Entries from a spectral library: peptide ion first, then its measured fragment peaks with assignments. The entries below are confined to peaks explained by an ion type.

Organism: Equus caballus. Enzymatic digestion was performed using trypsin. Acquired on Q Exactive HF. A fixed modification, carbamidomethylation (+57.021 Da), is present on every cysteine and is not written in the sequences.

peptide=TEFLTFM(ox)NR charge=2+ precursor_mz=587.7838
175.119 221 y1
203.103 884 a2
231.098 999 b2
378.166 47 b3
519.268 205 y4-CH4SO
583.267 215 y4
620.316 591 y5-CH4SO
684.315 302 y5
733.399 429 y6-CH4SO
797.400 212 y6
880.469 610 y7-CH4SO
944.467 109 y7
Estimated confidence: 99%